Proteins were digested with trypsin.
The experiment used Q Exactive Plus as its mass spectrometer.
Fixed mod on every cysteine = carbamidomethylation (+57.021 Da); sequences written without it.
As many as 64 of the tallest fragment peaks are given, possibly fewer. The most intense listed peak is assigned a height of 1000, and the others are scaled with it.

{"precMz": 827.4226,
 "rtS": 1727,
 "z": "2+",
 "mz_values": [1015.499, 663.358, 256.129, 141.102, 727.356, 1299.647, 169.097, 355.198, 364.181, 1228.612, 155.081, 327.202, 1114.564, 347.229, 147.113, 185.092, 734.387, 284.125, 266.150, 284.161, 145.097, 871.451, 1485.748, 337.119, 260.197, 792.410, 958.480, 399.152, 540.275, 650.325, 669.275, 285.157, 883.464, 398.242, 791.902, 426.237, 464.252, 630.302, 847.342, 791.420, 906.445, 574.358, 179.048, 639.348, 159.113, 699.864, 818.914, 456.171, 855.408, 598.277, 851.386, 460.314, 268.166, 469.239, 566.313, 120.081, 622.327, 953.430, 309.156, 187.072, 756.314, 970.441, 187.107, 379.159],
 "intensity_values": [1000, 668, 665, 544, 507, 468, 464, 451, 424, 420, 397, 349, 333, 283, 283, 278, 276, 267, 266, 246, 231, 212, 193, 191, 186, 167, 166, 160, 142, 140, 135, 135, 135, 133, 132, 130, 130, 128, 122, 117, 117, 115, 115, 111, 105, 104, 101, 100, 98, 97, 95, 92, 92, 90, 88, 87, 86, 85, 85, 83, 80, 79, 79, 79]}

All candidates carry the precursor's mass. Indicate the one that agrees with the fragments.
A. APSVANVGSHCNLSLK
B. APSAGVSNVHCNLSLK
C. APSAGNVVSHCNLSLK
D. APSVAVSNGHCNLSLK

APSVANVGSHCNLSLK, candidate A.

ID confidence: secure, 99%
Annotated peaks: 141.102 = a2 | 147.113 = y1 | 159.113 = internal SV-CO | 169.097 = b2 | 185.092 = internal PS | 187.107 = internal SV | 256.129 = b3 | 260.197 = y2 | 266.150 = internal PSV-H2O | 284.161 = internal PSV | 285.157 = internal VAN | 327.202 = a4 | 347.229 = y3 | 355.198 = b4 | 398.242 = a5 | 426.237 = b5 | 460.314 = y4 | 469.239 = internal PSVAN | 540.275 = b6 | 574.358 = y5 | 639.348 = b7 | 650.325 = y12 2+ | 699.864 = y13 2+ | 734.387 = y6 | 791.902 = y15 2+ | 792.410 = y15 2+ isotope | 818.914 = parent-NH3 2+ | 871.451 = y7 | 958.480 = y8 | 1015.499 = y9 | 1114.564 = y10 | 1228.612 = y11 | 1299.647 = y12 | 1485.748 = y14